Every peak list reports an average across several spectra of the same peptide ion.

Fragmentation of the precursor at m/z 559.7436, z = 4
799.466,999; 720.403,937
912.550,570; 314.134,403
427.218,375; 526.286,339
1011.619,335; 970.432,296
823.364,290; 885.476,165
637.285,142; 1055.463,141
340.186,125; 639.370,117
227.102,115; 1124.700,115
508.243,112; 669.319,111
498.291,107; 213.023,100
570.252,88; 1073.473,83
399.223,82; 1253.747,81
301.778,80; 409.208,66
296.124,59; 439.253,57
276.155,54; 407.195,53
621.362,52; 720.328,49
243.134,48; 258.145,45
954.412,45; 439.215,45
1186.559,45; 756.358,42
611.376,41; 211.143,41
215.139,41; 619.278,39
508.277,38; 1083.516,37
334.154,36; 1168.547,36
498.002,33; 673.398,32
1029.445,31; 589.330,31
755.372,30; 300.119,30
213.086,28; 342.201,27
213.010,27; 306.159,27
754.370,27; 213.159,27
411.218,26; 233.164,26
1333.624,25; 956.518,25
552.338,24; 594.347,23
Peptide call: VAMHMVSS(ph)ETLFWETMEK - 0.60; VAMHMVSSET(ph)LFWETMEK - 0.20; VAMHMVS(ph)SETLFWETMEK - 0.15
The doubt is over which residue is modified.
From protein: ATP phosphoribosyltransferase (hisG, P60757) | Location: 263-280 | Protein's organism: Escherichia coli
Fragment ions for the first candidate: {"y(2)-18": 258.145, "y(2)": 276.155, "y(3)": 407.195, "a(4)": 411.218, "b(4)": 439.215, "y(4)": 508.243, "b(5)": 570.252, "y(5)-18": 619.278, "y(5)": 637.285, "b(6)": 669.319, "b(7)": 756.358, "y(6)": 823.364, "b(9)-98": 954.412, "y(7)": 970.432, "b(10)-98": 1055.463, "y(8)": 1083.516, "b(11)-98": 1168.547}

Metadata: The sample derives from Escherichia coli. Fragmentation by HCD.